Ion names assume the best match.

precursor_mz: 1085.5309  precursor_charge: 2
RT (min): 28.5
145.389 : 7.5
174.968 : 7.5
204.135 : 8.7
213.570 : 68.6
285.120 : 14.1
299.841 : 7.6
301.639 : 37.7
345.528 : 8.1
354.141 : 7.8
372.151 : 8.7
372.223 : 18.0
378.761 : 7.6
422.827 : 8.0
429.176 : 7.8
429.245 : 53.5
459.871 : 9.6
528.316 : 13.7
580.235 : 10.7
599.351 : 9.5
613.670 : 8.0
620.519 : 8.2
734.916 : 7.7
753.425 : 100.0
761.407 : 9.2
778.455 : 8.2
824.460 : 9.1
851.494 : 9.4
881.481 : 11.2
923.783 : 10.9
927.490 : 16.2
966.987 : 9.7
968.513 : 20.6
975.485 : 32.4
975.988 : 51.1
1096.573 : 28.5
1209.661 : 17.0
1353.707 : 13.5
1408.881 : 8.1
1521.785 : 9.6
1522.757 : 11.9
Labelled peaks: y2 (204.135); y4 (372.223); y5 (429.245); y6 (528.316); y7 (599.351); y9 (753.425); y10 (824.460); y11 (881.481); y12 (968.513); y14 (1096.573); y15 (1209.661); y17 (1353.707); y19 (1521.785); y19^2+ (761.407); y24^2+ (975.485); int(P[Oxidation]GN) (285.120); int(P[Oxidation]GNS) (372.151); y24^2+ 13C (975.988)
Proposed peptide: GYP[Oxidation]GNSGPAGSLGASGAPGAVGPAGK
Certainty: 70%
Runners-up: none
Precursor neutral mass: 2169.047 Da

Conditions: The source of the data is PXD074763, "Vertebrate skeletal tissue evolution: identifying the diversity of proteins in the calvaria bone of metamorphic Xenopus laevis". The specimen is from Xenopus laevis. Experimental condition: material: calvaria bone (frontoparietal); time: stage NF60 (metamorphic tadpole). Enzymatic digestion was performed using trypsin. Data were collected with HCD fragmentation on Q Exactive HF-X.